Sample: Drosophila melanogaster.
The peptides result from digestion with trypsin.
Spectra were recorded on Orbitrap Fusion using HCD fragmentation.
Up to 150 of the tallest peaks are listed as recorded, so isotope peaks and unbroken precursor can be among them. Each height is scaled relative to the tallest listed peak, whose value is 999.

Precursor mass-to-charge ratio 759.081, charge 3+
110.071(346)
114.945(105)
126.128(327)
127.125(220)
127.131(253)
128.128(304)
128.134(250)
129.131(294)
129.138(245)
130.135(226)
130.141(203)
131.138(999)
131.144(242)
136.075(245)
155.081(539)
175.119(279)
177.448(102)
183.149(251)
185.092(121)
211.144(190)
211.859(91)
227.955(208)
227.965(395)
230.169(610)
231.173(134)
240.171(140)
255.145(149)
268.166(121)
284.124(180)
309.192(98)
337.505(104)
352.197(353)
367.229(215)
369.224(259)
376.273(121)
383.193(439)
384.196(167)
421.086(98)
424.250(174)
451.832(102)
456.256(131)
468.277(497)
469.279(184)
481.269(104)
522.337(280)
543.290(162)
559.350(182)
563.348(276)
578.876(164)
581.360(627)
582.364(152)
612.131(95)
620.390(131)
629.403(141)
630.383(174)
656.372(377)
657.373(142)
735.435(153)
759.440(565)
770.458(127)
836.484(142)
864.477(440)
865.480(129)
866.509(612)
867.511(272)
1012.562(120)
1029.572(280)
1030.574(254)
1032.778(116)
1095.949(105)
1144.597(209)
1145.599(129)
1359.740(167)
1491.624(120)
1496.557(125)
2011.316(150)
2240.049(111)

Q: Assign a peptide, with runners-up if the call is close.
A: (tmt)-HTIPGEPGLDYPILSSPPR [0.99]

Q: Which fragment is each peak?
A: 110.071 is immonium H, 126.128 is reporter ion, 127.125 is reporter ion, 127.131 is reporter ion, 128.128 is reporter ion, 128.134 is reporter ion, 129.131 is reporter ion, 129.138 is reporter ion, 130.135 is reporter ion, 130.141 is reporter ion, 131.138 is reporter ion, 131.144 is reporter ion, 136.075 is immonium Y, 155.081 is int PG, 175.119 is y1+, 183.149 is int IP-CO, 185.092 is int SP, 211.144 is int IP, 230.169 is cleaved tag, 231.173 is cleaved tag 13C, 255.145 is y2-NH3+, 268.166 is int IPG, 284.124 is int PGE, 352.197 is y3-NH3+, 367.229 is b1+, 369.224 is y3+, 383.193 is int PGLD, 384.196 is int PGLD 13C, 456.256 is y4+, 468.277 is b2+, 469.279 is b2+ 13C, 481.269 is b7++, 543.290 is y5+, 563.348 is b3-H2O+, 581.360 is b3+, 582.364 is b3+ 13C, 656.372 is y6+, 657.373 is y6+ 13C, 735.435 is b5+, 836.484 is a6+, 864.477 is b6+, 865.480 is b6+ 13C, 866.509 is y8+, 867.511 is y8+ 13C, 1029.572 is y9+, 1030.574 is y9+ 13C, 1144.597 is y10+, 1145.599 is y10+ 13C